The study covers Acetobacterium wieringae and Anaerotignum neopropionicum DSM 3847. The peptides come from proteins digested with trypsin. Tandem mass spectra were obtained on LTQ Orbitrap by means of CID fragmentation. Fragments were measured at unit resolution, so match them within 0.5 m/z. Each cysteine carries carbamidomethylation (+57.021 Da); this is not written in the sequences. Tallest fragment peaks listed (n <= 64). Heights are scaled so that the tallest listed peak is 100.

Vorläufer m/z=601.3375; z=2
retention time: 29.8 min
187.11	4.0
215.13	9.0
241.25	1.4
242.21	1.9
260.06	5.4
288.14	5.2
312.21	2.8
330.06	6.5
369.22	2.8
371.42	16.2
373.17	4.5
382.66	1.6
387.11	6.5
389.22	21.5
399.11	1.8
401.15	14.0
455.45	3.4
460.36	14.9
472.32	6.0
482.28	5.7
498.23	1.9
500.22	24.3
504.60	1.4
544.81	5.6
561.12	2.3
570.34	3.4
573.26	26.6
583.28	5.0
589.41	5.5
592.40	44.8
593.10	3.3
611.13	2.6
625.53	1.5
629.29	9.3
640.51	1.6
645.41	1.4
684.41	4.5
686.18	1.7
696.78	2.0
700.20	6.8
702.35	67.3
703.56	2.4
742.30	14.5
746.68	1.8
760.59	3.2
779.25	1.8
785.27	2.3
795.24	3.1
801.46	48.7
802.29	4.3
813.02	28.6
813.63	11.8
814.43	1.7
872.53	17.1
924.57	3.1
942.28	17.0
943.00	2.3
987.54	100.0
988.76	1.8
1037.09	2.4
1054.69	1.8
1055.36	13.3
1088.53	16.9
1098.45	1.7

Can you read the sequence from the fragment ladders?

From precursor m/z 601.3375 and charge 2+, the neutral mass comes to 1200.660 Da.

y series | from C-terminus | start H2O + H+ (19.018):
y2 260.06: +241.04 = a gap, perhaps K/Q + L/I
y3 389.22: +129.16 = E
y4 460.36: +71.14 = A
y5 573.26: +112.90 = L/I
y6 702.35: +129.09 = E
y7 801.46: +99.11 = V
y8 872.53: +71.07 = A
y9 987.54: +115.01 = D
y10 1088.53: +100.99 = T
Delta (MH+ - last y): 113.14 = L/I

The b ions, taken from the N-terminus, build up from a proton (1.007):
b2 215.13: +214.12 = a gap, perhaps D + V, or L/I + T
b3 330.06: +114.93 = D
b4 401.15: +71.09 = A
b5 500.22: +99.07 = V
b6 629.29: +129.07 = E
b7 742.30: +113.01 = L/I
b9 942.28: +199.98 = a gap, perhaps A + E, or L/I + S, or T + V
MH+ - H2O - last b ion: 241.38 = a gap, perhaps K/Q + L/I

These steps get as far as LTDAVELAE<gap 241.04>, leaving the gaps open. Any L could be I.

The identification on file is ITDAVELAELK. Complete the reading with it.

LK weighs 241.179, for the gap of 241.04.
Its calculated mass is 1200.660 Da, and the precursor gives 1200.660.

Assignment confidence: confident
Fragment annotation:
187.11  a_2
215.13  b_2
260.06  y_2
312.21  b_3-H2O
330.06  b_3
373.17  a_4
389.22  y_3
401.15  b_4
460.36  y_4
472.32  a_5
482.28  b_5-H2O
500.22  b_5
544.81  y_10(2+)
573.26  y_5
592.40  precursor-H2O(2+)
629.29  b_6
684.41  y_6-H2O
702.35  y_6
742.30  b_7
801.46  y_7
802.29  y_7+i
872.53  y_8
942.28  b_9
987.54  y_9
1088.53  y_10